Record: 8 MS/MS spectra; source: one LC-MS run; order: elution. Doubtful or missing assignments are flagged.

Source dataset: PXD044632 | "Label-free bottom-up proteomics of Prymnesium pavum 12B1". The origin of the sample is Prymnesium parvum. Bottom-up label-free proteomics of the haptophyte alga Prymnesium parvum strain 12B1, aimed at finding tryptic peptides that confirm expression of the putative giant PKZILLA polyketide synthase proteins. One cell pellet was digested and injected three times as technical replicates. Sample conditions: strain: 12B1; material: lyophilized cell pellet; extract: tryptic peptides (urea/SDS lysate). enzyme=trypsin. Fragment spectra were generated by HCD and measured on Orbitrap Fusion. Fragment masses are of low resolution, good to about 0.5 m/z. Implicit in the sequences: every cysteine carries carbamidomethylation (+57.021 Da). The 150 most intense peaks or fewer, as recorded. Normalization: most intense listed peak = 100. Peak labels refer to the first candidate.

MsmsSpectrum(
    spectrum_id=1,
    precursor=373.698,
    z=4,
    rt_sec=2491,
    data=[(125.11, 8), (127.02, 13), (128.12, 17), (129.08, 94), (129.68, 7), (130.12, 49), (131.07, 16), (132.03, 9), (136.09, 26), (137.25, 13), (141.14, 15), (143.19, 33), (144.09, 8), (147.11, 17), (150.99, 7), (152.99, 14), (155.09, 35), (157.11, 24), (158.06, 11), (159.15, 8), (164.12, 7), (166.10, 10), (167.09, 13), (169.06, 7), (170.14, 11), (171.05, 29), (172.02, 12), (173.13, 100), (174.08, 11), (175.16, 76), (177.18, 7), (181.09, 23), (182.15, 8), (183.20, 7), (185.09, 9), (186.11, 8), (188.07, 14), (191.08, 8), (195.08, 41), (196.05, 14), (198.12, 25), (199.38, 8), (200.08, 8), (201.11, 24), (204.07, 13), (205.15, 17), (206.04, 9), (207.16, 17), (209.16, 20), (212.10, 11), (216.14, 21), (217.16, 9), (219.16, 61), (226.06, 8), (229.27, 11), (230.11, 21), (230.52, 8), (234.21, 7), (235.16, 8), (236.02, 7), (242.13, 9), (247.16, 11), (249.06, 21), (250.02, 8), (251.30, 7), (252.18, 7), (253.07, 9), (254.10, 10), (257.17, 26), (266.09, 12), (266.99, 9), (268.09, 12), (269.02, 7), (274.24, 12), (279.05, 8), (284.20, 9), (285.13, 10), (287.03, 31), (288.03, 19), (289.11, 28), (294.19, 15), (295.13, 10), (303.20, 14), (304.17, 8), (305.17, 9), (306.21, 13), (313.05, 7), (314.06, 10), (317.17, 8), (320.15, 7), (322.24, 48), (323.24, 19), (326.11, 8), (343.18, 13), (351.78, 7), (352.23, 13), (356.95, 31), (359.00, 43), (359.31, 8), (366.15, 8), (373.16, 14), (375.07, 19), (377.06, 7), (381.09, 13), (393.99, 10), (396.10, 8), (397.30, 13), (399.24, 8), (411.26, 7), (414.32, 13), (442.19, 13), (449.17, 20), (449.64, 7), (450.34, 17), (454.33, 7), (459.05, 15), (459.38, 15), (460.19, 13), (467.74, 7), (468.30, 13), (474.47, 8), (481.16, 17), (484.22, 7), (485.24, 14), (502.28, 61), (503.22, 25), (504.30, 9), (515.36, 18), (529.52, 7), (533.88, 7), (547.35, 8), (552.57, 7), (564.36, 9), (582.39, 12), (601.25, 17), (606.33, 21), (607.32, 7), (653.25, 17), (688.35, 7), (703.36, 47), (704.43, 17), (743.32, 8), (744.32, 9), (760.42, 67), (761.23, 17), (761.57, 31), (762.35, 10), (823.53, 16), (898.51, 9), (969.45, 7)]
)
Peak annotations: no ion series assigned
Peptide: unknown

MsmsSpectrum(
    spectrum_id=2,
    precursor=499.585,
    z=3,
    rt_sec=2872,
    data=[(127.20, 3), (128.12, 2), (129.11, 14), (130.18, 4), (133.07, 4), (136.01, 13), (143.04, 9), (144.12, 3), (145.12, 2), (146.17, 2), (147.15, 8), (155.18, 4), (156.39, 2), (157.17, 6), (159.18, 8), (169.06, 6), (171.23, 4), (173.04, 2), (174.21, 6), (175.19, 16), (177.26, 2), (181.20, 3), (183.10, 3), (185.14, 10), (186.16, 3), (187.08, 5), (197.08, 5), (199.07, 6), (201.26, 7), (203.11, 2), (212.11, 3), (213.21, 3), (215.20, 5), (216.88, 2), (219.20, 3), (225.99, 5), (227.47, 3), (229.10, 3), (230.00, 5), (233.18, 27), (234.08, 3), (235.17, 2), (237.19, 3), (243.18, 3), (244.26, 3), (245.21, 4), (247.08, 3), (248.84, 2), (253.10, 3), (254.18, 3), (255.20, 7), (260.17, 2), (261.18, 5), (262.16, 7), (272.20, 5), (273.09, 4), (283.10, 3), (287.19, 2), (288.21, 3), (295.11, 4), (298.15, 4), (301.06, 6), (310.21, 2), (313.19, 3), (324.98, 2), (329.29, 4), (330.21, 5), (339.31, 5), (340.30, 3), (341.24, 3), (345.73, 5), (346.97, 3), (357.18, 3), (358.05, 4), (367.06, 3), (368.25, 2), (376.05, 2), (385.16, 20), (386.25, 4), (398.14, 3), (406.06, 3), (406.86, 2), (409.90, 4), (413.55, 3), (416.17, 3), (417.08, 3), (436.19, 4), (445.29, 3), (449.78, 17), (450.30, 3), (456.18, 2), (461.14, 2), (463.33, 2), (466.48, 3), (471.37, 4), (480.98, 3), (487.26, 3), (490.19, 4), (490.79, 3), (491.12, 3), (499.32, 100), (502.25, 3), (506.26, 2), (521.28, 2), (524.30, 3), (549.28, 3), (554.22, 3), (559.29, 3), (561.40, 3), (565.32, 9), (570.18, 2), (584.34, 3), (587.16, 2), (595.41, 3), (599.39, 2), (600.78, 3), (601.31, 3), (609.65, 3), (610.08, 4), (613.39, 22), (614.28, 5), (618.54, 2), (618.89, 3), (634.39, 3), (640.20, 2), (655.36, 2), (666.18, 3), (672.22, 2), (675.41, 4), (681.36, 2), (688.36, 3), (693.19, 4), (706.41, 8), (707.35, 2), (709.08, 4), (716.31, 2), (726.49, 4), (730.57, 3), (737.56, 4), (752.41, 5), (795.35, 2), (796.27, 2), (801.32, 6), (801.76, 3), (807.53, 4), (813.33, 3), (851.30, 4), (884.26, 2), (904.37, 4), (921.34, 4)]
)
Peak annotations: 175.19 is y1; 233.18 is a2; 261.18 is b2; 436.19 is y3; 565.32 is y4; 618.89 is y10++; 807.53 is y6
Peptide: FIESVNNKENFR, confident
Order taken from the database: F1-I2, E3-N6, N7-K8, N10-F11

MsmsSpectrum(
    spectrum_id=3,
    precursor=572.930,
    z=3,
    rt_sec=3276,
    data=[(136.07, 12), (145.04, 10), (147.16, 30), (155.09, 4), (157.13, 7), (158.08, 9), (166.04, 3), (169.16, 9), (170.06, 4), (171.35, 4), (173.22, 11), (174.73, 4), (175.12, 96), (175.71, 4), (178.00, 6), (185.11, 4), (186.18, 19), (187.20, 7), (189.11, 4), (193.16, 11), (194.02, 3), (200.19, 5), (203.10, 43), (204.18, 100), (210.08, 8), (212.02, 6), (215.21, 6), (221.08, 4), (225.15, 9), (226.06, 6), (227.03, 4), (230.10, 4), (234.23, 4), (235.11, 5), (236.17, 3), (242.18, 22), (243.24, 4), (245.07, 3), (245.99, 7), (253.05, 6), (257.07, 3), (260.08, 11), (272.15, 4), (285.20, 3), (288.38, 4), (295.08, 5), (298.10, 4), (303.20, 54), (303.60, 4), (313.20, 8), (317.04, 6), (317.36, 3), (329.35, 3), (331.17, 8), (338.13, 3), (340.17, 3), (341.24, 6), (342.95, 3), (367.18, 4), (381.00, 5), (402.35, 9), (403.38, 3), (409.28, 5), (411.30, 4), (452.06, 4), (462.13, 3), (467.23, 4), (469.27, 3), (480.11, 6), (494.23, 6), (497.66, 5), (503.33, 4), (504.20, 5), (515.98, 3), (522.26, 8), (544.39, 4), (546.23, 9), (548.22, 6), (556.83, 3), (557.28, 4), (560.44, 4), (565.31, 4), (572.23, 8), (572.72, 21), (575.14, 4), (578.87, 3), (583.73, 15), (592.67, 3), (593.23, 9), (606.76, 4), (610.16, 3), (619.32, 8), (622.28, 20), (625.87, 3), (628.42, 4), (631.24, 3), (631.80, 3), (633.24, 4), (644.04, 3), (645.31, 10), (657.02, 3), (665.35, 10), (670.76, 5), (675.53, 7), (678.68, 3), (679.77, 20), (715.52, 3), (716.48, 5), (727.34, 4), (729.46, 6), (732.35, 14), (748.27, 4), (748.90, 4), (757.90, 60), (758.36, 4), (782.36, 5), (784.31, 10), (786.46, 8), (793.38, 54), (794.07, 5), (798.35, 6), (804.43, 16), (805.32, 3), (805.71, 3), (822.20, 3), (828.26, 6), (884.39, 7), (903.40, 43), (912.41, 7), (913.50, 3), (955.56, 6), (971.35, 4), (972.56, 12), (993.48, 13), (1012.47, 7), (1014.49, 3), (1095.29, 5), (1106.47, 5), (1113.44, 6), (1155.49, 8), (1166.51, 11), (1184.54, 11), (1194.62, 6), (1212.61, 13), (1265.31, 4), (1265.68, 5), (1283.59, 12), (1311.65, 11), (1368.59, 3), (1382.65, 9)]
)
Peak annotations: no ion series assigned
Peptide: no peptide assigned

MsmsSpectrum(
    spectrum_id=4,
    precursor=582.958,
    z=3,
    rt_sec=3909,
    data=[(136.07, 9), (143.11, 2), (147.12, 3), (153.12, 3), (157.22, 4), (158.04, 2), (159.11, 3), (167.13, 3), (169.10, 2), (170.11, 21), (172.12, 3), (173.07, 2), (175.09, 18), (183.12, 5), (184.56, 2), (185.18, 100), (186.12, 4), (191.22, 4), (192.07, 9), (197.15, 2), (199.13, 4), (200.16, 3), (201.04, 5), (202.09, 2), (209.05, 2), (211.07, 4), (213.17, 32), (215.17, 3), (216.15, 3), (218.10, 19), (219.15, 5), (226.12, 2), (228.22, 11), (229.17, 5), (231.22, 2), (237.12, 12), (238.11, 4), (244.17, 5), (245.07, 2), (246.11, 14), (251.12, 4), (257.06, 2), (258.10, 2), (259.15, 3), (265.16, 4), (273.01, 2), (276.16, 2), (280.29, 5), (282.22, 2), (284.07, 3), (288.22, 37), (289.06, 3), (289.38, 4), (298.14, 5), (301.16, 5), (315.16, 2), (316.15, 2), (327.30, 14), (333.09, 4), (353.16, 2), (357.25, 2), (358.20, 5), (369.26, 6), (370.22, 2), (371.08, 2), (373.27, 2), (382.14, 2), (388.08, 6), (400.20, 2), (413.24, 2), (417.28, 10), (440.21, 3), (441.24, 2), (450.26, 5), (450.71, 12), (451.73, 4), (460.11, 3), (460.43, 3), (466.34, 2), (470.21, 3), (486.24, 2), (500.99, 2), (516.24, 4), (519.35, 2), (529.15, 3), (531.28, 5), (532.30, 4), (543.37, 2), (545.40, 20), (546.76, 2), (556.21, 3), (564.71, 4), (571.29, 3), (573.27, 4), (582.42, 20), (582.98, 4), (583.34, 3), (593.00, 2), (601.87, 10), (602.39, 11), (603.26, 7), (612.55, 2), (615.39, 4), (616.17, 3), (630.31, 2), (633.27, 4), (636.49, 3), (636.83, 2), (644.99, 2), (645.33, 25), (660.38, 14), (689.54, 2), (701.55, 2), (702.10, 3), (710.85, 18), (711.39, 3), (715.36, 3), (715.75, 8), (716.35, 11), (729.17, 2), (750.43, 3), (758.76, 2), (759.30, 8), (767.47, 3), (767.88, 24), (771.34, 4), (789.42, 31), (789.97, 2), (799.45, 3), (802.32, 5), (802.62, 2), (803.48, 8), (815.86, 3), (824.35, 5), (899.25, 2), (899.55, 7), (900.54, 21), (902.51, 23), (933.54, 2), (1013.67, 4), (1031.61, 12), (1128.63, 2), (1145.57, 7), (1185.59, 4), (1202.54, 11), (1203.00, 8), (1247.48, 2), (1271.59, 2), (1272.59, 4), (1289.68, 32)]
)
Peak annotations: 175.09 is y1; 185.18 is a2; 213.17 is b2; 288.22 is y2; 327.30 is b3; 417.28 is y3; 440.21 is b4-H2O; 516.24 is y8++; 545.40 is y4; 573.27 is y9++; 601.87 is y10++ or b11++; 645.33 is y11++; 660.38 is y5; 710.85 is y12++; 716.35 is b7; 767.88 is y13++; 789.42 is y6; 902.51 is y7; 1031.61 is y8; 1145.57 is y9; 1202.54 is b11 or y10; 1289.68 is y11
Peptide: VLNMSGNEIEDKELR, confident
Order taken from the database: V1-L2, S5-G6

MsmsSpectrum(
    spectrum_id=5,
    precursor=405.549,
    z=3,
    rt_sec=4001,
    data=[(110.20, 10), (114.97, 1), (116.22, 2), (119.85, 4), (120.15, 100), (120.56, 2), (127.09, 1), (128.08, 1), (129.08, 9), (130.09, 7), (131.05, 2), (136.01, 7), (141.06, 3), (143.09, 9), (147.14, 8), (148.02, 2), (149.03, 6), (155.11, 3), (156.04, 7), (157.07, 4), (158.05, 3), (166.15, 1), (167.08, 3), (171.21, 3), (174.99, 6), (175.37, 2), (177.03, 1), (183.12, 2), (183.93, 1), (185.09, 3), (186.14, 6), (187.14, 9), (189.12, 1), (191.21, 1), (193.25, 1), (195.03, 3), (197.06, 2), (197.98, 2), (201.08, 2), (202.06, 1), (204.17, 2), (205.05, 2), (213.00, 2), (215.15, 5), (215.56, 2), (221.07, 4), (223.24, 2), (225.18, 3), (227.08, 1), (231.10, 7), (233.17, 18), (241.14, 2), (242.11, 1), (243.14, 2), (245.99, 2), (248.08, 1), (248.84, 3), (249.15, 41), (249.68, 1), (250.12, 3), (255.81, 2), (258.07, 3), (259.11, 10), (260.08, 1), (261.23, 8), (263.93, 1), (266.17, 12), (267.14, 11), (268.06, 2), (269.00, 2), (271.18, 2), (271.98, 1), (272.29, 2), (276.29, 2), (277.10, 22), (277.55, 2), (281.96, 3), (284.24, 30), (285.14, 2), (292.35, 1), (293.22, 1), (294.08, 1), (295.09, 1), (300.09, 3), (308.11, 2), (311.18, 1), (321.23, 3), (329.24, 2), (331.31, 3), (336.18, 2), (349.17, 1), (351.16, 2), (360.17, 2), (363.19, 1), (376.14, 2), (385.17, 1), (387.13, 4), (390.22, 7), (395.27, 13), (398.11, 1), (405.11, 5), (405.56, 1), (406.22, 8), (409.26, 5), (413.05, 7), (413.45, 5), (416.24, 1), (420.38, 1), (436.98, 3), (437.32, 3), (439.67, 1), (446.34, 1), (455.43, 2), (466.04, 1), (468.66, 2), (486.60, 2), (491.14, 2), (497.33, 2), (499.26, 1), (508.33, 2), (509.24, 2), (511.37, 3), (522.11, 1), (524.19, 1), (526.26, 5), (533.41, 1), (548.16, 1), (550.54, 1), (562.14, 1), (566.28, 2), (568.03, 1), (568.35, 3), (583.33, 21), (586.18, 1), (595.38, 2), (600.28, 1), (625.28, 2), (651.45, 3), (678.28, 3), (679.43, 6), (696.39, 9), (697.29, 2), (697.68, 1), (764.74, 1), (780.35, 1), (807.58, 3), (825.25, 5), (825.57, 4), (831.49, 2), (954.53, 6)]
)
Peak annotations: 110.20 is immonium H; 120.15 is immonium F; 129.08 is y1-H2O; 143.09 is y2++; 147.14 is y1; 233.17 is a2 or y6+++; 261.23 is b2; 266.17 is y2-H2O; 284.24 is y2; 390.22 is b3; 395.27 is y3-H2O; 508.33 is y4-H2O; 583.33 is y5; 696.39 is y6; 697.29 is y6 isotope; 954.53 is y8
Peptide: IFEELGIEHK, confident
Order taken from the database: I1-F2, G6-E8

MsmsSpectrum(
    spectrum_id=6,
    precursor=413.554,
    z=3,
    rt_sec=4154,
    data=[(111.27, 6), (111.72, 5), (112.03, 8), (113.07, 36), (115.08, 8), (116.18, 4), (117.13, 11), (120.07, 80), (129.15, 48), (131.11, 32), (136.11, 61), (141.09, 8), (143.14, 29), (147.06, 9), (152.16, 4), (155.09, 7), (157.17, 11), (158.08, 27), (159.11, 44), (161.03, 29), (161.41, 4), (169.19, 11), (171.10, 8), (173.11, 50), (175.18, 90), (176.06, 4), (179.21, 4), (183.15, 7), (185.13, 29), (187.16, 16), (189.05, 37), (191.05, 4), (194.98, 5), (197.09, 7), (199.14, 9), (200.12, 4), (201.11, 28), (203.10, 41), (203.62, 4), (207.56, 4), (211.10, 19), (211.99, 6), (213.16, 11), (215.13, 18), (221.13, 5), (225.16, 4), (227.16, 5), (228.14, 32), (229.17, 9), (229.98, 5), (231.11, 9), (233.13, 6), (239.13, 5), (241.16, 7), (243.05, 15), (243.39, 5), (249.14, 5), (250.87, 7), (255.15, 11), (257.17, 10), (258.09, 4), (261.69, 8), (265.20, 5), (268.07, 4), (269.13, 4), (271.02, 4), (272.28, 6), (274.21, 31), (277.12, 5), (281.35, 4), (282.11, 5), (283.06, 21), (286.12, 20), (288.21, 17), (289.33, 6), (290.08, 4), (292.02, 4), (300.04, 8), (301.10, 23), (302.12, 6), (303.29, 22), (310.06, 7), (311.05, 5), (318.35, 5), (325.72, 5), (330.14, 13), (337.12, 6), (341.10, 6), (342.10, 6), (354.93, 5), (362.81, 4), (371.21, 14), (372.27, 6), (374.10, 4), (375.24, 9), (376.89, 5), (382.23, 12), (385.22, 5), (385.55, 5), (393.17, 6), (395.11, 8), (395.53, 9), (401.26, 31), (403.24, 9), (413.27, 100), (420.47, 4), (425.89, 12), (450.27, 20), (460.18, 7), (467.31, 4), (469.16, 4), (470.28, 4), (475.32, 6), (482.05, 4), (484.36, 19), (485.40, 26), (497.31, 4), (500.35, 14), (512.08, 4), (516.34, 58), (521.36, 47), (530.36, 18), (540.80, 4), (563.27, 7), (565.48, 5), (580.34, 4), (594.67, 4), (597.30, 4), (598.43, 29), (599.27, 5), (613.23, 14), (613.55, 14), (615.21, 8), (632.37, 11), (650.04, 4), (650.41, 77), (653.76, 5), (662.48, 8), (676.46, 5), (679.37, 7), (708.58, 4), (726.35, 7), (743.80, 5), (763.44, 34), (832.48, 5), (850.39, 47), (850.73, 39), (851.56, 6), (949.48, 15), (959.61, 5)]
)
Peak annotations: 120.07 is immonium F; 131.11 is a2; 141.09 is b2-H2O; 157.17 is y1-H2O; 159.11 is b2; 175.18 is y1; 303.29 is y2; 325.72 is y5++; 371.21 is b4-H2O; 382.23 is y6++; 395.53 is b8++; 425.89 is y7++; 450.27 is y3; 475.32 is y8++; 521.36 is y4; 650.41 is y5; 763.44 is y6; 850.39 is y7; 949.48 is y8
Peptide: TGMVSLEAFKR, confident
Order taken from the database: T1-G2

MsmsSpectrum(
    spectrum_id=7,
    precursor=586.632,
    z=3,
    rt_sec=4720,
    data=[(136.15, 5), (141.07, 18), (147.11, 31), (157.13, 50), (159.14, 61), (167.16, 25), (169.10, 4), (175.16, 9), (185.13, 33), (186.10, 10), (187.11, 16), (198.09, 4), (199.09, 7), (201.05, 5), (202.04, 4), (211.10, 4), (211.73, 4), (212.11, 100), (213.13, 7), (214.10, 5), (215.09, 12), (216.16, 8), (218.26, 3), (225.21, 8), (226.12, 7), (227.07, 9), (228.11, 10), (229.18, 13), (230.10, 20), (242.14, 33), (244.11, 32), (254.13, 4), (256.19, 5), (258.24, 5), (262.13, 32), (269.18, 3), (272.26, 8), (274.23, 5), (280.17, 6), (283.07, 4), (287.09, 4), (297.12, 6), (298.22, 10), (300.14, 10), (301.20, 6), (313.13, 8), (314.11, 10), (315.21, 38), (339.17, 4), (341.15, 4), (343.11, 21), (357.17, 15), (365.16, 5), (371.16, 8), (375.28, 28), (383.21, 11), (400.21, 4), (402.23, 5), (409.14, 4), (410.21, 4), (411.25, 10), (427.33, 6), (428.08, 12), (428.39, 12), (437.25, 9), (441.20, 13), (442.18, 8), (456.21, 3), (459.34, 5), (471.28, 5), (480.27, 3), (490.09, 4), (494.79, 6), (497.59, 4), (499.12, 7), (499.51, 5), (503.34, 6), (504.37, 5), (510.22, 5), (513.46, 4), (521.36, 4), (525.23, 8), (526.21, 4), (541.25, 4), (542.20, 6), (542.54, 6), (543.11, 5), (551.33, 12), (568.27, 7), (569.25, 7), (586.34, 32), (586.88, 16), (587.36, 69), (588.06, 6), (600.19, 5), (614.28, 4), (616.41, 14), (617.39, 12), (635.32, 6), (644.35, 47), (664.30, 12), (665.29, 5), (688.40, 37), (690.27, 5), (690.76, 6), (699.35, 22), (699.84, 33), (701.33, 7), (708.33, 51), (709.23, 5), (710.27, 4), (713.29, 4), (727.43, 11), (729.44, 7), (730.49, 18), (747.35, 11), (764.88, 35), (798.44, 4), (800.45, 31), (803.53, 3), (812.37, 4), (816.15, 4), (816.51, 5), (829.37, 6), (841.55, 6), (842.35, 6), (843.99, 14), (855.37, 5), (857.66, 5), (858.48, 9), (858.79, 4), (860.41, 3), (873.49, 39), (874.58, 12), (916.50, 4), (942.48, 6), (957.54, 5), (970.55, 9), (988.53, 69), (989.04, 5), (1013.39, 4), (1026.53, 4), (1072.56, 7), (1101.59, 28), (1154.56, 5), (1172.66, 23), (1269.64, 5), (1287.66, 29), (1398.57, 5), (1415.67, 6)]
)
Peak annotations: 141.07 is b2-H2O; 147.11 is y1; 159.14 is b2; 212.11 is b3-H2O; 230.10 is b3; 262.13 is y2; 343.11 is b4; 357.17 is y3-H2O; 375.28 is y3; 428.39 is y8-H2O++; 437.25 is y8++; 471.28 is b5; 494.79 is y9++; 551.33 is y10++; 568.27 is b6-H2O; 644.35 is y12++; 688.40 is y6; 699.35 is y13-H2O++; 708.33 is y13++; 764.88 is y14++; 798.44 is y7-H2O; 800.45 is y15++; 816.51 is y7; 843.99 is y16++; 873.49 is y8; 874.58 is y8 isotope; 942.48 is b10; 970.55 is y9-H2O; 988.53 is y9; 1101.59 is y10; 1172.66 is y11; 1287.66 is y12; 1415.67 is y13
Peptide: ASALQDAIDGKTPDLDK, confident
Order taken from the database: T12-D14

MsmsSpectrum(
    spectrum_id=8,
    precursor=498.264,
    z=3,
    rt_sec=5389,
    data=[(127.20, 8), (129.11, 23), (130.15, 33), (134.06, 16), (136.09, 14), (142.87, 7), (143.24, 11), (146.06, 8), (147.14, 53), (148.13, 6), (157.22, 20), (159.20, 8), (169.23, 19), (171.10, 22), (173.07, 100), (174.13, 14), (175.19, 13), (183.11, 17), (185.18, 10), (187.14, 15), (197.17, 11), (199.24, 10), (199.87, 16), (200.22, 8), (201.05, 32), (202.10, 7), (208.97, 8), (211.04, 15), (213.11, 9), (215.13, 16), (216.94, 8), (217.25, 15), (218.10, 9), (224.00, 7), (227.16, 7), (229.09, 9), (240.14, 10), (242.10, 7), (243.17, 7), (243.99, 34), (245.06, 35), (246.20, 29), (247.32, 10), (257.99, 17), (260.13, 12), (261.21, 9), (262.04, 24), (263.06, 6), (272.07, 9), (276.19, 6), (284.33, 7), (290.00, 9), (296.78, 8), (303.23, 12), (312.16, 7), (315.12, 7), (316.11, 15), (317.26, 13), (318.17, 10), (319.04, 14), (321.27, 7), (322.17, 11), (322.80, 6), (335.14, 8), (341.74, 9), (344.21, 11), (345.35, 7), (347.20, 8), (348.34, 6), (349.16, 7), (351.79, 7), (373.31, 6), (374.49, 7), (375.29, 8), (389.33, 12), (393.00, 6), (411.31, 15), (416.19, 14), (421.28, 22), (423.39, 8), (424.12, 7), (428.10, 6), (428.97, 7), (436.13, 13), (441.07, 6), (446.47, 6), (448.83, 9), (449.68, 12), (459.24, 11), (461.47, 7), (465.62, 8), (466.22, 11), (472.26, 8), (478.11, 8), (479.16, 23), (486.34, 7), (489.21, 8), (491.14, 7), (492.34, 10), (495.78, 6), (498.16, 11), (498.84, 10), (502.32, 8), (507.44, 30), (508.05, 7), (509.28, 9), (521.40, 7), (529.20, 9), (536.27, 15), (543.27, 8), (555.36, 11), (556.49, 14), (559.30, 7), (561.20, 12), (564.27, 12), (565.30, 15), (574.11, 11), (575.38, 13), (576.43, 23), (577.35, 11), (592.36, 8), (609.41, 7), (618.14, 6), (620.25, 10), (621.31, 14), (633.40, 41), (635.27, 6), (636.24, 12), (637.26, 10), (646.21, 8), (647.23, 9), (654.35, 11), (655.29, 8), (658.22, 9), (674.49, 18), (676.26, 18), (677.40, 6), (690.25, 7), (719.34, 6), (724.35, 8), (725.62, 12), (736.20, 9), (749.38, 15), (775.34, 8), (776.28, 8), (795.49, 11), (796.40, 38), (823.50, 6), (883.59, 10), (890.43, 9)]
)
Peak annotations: no ion series assigned
Peptide: unidentified